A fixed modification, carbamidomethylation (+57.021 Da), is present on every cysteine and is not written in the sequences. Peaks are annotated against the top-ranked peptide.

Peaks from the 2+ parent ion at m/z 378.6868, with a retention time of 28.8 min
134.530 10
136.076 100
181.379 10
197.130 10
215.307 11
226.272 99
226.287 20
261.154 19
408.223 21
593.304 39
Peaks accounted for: y3 +GGK (261.154), y4 +F (408.223), y6 +GQ (593.304), immonium Y (136.076)
Putative IDs:
  YGQFGGK (98%)
Formula: C35H49N9O10 | Monoisotopic mass: 755.3602 Da | Bonds covered: 3 of 6 | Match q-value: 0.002 | Measured neutral mass: 755.359 Da

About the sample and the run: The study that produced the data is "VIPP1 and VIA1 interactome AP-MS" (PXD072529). Organisms in this study: Synechocystis sp. PCC 6803 and Chlamydomonas reinhardtii. Experimental condition: extract: co-immunoprecipitation eluate, in-gel trypsin digest. Proteolysis was carried out with trypsin. Fragmentation: HCD.